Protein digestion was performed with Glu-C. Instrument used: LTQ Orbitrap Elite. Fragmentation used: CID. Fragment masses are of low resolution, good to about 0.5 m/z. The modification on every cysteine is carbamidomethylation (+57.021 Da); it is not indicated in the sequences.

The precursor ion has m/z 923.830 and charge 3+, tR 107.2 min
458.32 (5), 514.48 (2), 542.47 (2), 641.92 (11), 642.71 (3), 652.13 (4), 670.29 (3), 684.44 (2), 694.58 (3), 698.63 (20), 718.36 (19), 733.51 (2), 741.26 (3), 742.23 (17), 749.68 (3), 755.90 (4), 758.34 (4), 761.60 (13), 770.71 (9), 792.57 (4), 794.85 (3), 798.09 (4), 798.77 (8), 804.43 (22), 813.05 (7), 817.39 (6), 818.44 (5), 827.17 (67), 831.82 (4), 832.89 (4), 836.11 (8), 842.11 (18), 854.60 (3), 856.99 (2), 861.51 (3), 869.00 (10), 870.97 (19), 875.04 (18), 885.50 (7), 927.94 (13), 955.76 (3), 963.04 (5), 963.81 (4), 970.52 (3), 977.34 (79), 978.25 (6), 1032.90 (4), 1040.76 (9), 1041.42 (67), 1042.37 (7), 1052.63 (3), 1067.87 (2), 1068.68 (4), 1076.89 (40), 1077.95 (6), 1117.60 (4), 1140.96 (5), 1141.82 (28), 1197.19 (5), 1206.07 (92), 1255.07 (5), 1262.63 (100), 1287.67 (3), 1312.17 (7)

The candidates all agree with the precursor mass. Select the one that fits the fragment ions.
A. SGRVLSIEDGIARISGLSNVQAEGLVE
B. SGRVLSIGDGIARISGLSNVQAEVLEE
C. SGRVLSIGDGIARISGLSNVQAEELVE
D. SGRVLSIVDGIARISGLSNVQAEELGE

The answer is C. Matched fragment ions of the b and y series: 6 for A, 16 for B, 18 for C and 2 for D.

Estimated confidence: secure, 99%
Fragment matches:
- 641.92: b13++
- 698.63: b14++
- 718.36: b22+++
- 742.23: b15++
- 761.60: b16-H2O++
- 770.71: b16++
- 804.43: b24+++
- 817.39: y7+
- 827.17: b17++
- 842.11: b25+++
- 870.97: b18++
- 875.04: b26+++
- 885.50: b9+
- 927.94: b19++
- 977.34: b20++
- 1041.42: b21++
- 1076.89: b22++
- 1117.60: y10+
- 1206.07: b24++
- 1262.63: b25++
- 1287.67: y12+